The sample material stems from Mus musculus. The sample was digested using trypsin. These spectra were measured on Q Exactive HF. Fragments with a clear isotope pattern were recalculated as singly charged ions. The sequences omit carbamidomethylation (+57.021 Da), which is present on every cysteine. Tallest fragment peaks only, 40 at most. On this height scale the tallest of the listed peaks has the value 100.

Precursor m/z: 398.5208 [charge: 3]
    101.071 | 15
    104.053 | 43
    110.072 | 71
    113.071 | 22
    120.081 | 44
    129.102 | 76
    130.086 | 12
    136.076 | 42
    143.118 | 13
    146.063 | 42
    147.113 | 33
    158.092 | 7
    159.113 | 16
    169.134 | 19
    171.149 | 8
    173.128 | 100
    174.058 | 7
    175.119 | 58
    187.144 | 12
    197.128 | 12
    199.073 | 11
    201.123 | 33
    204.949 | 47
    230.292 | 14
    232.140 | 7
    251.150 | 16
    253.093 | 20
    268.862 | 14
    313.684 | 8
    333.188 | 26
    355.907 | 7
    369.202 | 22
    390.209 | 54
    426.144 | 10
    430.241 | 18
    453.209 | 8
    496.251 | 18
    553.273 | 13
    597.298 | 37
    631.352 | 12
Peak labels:
101.071: imm(Q)
104.053: imm(M)
110.072: imm(H)
146.063: a1
158.092: y1-NH3
174.058: b1
175.119: y1
232.140: y2
333.188: y3
390.209: y4
426.144: b3
631.352: y6
Top hit: [+42.0106]-MDHHQLGTGR 99%
Formula: C48H76N18O16S | Precursor error: -0.1 ppm | Backbone bonds with an ion: 7 of 9 | Source protein: NEDD4 family-interacting protein 2 (Ndfip2, Q91ZP6) | Species: Mus musculus | Observed mass: 1192.541 Da | Order taken from the database: D2-H3, Q5-L6